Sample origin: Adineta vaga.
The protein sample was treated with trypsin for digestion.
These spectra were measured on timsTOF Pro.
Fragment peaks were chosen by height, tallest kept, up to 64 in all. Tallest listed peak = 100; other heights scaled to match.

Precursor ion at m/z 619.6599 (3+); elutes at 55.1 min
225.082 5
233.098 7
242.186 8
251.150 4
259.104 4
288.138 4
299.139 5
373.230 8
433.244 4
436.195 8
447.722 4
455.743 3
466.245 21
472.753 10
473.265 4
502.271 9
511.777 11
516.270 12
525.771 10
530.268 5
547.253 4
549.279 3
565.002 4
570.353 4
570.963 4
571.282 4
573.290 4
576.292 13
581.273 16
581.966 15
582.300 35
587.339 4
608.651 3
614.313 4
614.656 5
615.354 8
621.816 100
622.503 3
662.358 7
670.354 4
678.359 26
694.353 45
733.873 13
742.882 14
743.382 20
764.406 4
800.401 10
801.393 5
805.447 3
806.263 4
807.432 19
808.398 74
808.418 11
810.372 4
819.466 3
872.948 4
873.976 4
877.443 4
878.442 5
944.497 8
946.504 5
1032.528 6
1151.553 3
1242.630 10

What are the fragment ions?
466.245 y3 +QYR; 581.273 y4 +D; 694.353 y5 +L; 807.432 y6 +I; 944.497 y7 +H; 472.753 y7^2+; 516.270 y8^2+ +S; 573.290 y9^2+ +N; 1242.630 y10 +P; 621.816 y10^2+; 678.359 y11^2+ +I; 742.882 y12^2+ +E; 808.398 y13^2+ +M; 581.966 y14^3+ +K; 242.186 b2 +LK; 373.230 b3 +M; 502.271 b4 +E; 615.354 b5 +I; 525.771 b9^2+; 733.873 y12-H2O^2+; 1032.528 b9-H2O; 251.150 HI internal; 299.139 PNS internal; 436.195 PNSH internal; 549.279 PNSHI internal; 743.382 y12^2+ iso1

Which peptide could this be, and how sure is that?
LKMEIPNSHILDQYR
Match confidence: 0.99